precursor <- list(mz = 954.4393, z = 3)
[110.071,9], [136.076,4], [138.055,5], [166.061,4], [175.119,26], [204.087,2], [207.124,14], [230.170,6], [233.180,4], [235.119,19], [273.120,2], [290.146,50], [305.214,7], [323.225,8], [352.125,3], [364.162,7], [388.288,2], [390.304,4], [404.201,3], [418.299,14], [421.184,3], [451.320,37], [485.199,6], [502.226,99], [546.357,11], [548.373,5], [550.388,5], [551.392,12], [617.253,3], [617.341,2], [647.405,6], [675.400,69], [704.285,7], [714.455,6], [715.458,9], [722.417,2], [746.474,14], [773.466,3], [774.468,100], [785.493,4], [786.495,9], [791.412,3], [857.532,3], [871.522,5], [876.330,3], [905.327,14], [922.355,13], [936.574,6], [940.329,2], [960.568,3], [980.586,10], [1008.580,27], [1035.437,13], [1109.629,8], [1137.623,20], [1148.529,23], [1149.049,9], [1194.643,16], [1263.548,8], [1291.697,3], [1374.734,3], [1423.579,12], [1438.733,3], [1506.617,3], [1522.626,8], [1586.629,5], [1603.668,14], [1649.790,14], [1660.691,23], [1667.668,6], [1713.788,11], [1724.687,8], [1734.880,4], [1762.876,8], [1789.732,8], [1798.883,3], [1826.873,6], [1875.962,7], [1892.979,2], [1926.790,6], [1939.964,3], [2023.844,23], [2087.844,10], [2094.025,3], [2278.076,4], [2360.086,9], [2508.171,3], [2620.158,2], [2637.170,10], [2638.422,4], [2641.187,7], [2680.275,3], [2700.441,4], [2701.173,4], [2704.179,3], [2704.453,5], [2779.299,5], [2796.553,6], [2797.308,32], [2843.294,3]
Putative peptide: (tmtpro)-LQEVPHEGPM(ox)C(cam)DLLW(diox)SDPDDR, 85%; anything else, 15%
Mods: a TMTpro tag on the N-terminus, oxidation on M10, carbamidomethylation on C11 and dioxidation on W15
Molecular formula: C115[13C]7H186N30[15N]2O43S2
Intensity explained: 74%
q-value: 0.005
Order not fixed by the main ion series: P18-D19
Fragment annotation: [(175.119, "y1"), (290.146, "y2"), (502.226, "y4"), (617.253, "y5"), (704.285, "y6"), (922.355, "y7"), (1035.437, "y8"), (1148.529, "y9"), (1263.548, "y10"), (1423.579, "y11"), (1667.668, "y13"), (1724.687, "y14"), (2087.844, "y17"), (418.299, "b1"), (546.357, "b2"), (675.400, "b3"), (774.468, "b4"), (871.522, "b5"), (1008.580, "b6"), (1137.623, "b7"), (1194.643, "b8"), (1291.697, "b9"), (1438.733, "b10"), (1713.788, "b12"), (1826.873, "b13"), (1939.964, "b14"), (2360.086, "b17"), (273.120, "y2-17"), (485.199, "y4-17"), (905.327, "y7-17"), (1506.617, "y12-64"), (1603.668, "y13-64"), (1660.691, "y14-64"), (1789.732, "y15-64"), (1926.790, "y16-64"), (2023.844, "y17-64"), (1374.734, "b10-64"), (1649.790, "b12-64"), (1762.876, "b13-64"), (1875.962, "b14-64"), (2094.025, "b15-64"), (2508.171, "b19-64"), (390.304, "a1"), (647.405, "a3"), (746.474, "a4"), (980.586, "a6"), (1109.629, "a7"), (1798.883, "a13"), (207.124, "int PH-28"), (235.119, "int PH"), (364.162, "int PHE"), (421.184, "int PHEG"), (110.071, "Imm-H"), (305.214, "tag ion")]

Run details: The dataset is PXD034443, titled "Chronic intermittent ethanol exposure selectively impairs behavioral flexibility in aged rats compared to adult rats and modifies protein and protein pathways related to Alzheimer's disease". The sample under study is from Rattus norvegicus. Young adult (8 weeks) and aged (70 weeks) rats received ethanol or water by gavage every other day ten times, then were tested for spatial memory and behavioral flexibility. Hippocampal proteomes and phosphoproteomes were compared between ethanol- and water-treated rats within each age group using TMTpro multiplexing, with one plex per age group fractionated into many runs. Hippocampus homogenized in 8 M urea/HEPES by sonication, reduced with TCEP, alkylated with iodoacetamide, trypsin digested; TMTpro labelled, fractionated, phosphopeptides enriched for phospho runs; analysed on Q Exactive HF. Sample conditions: material: hippocampus; time: aged (70 weeks old at start); tmt mix: ethanol gavage and water gavage rats; fraction: 15. The digesting enzyme was trypsin. The data come from Q Exactive HF.